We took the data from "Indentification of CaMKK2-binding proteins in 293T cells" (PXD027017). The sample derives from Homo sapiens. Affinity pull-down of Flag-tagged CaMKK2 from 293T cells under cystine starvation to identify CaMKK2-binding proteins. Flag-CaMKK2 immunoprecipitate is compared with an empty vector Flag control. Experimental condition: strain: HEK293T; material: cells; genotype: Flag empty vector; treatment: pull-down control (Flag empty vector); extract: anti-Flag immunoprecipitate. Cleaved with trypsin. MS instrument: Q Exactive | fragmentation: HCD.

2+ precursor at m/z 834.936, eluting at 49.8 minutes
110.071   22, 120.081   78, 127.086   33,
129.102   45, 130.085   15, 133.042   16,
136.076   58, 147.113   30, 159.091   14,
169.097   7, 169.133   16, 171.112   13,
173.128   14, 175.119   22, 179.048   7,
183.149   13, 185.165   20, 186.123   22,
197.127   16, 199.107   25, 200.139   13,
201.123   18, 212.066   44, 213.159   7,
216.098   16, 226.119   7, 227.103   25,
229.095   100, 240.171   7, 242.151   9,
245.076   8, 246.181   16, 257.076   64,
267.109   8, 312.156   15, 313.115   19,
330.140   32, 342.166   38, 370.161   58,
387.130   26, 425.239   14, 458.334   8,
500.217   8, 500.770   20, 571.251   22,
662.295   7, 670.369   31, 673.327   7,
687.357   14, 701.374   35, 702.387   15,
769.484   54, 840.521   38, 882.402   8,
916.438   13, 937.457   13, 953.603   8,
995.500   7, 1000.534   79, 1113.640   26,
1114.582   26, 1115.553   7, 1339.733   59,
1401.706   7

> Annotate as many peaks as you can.
147.113 (y1 +K); 246.181 (y2 +V); 458.334 (y4 +LV); 769.484 (y7 +PVD); 840.521 (y8 +A); 953.603 (y9 +L); 1113.640 (y10 +C[+57.0215]); 1339.733 (y12 +PE); 670.369 (y12 2+); 229.095 (b2 +NN); 330.140 (b3 +T); 129.102 (y1-H2O); 130.085 (y1-NH3); 212.066 (b2-NH3); 313.115 (b3-NH3); 312.156 (internal-PVD); 425.239 (internal-PVDL); 500.217 (internal-PEC[+57.0215]L); 571.251 (internal-PEC[+57.0215]LA); 133.042 (imm C(cam))

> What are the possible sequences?
- NNTPEC[+57.0215]LAPVDLVVK (almost certain, 99%)

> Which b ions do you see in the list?
b2 and b3.

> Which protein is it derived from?
Abasic site processing protein HMCES (HMCES, Q96FZ2), residues 261 to 275.